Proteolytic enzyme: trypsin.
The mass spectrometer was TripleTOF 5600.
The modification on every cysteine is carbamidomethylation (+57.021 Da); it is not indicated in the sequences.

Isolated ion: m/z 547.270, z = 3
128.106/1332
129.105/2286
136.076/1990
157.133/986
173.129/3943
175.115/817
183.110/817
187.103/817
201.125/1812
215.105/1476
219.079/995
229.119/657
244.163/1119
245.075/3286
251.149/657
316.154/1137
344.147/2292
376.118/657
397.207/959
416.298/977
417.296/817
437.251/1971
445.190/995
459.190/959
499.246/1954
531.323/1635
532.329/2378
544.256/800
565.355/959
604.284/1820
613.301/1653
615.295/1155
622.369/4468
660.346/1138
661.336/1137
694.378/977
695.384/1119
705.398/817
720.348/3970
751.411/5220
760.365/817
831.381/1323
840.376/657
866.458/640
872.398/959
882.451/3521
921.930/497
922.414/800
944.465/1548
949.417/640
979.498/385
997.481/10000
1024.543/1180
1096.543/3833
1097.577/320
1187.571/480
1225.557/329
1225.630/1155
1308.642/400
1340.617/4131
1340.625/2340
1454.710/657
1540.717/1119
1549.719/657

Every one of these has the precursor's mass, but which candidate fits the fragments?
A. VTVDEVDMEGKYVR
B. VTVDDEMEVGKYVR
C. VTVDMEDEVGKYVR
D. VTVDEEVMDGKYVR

Answer: A, VTVDEVDMEGKYVR.

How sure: 99%
Fragment matches:
437.251: y_3
565.355: y_4
622.369: y_5
751.411: y_6
882.451: y_7
997.481: y_8
499.246: y_8(2+)
1096.543: y_9
613.301: y_10(2+)
1340.617: y_11
720.348: y_12(2+)
1540.717: y_13
201.125: b_2
544.256: b_5
604.284: y_10-H2O(2+)
183.110: b_2-H2O
397.207: b_4-H2O
173.129: a_2
229.119: int(EV)
245.075: int(DE)
316.154: int(TVD)
344.147: int(VDE)
376.118: int(DME)
445.190: int(TVDE)
136.076: immonium Y